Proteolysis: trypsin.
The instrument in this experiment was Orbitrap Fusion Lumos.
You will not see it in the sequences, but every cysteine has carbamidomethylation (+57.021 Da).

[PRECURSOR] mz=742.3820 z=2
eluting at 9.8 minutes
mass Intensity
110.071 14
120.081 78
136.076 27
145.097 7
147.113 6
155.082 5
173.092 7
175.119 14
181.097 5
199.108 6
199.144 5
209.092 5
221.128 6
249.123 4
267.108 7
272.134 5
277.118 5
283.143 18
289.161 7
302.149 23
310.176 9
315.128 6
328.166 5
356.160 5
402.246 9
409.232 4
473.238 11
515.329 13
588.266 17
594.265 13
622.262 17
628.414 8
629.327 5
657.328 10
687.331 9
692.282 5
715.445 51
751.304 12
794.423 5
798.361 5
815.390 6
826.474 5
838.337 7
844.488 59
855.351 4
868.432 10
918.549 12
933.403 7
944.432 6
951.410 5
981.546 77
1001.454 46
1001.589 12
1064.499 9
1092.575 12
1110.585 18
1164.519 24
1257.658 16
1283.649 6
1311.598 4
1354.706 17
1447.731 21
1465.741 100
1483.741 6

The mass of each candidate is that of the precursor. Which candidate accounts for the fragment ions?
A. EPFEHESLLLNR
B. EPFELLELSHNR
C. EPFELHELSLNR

A
How many b and y ions does each candidate match? 12 for A, 7 for B and 8 for C.

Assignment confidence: 99%
Peak identities: 110.071 immonium H, 120.081 immonium F, 175.119 y1, 199.108 a2, 209.092 b2-18, 249.123 int(FE-28), 267.108 int(EH), 272.134 y2-17, 277.118 int(FE), 289.161 y2, 356.160 b3-18, 402.246 y3, 515.329 y4, 622.262 b5-18, 628.414 y5, 629.327 y10(2+), 715.445 y6, 751.304 b6-18, 826.474 y7-18, 838.337 b7-18, 844.488 y7, 951.410 b8-18, 981.546 y8, 1064.499 b9-18, 1092.575 y9-18, 1110.585 y9, 1257.658 y10, 1354.706 y11